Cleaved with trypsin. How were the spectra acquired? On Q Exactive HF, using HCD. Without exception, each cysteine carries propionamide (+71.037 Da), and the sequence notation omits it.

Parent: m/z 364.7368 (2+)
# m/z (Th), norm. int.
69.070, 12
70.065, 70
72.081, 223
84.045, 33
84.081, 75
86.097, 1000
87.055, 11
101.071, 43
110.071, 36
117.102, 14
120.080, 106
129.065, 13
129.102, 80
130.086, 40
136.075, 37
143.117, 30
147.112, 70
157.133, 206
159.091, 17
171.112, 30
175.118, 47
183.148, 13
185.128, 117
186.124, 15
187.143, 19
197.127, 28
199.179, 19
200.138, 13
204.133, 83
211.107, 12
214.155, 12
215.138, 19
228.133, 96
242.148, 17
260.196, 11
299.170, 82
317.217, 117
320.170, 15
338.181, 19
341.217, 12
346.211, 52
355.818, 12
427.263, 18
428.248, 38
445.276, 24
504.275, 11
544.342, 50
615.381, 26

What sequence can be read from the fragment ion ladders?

Given a precursor m/z of 364.7368 and a charge of 2+, the neutral mass equals 727.459 Da.

y ions, from the C-terminus, starting at water plus a proton (19.018):
y1 147.112: +128.094 = K
y2 204.133: +57.021 = G
y3 317.217: +113.084 = L/I
y4 445.276: +128.059 = Q
y5 544.342: +99.066 = V
y6 615.381: +71.039 = A
The gap from the last y ion to the whole peptide (MH+) is 113.09, which corresponds to L/I

The peptide LAVQIGK is the match, with a theoretical mass of 727.459 Da. These steps cannot tell L from I.

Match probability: 99%
Fragment assignments:
72.081 imm V
84.045 imm Q-NH3
84.081 imm K-NH3
86.097 imm L/I
101.071 imm Q
129.102 y1-H2O+
130.086 y1-NH3+
143.117 int AV-CO
147.112 y1+
157.133 a2+
171.112 int AV
185.128 b2+
186.124 y2-H2O+
200.138 int VQ-CO
204.133 y2+
214.155 int QI-CO
228.133 int VQ
242.148 int QI
299.170 int AVQ
317.217 y3+
341.217 int VQI
427.263 y4-H2O+
428.248 y4-NH3+
445.276 y4+
544.342 y5+
615.381 y6+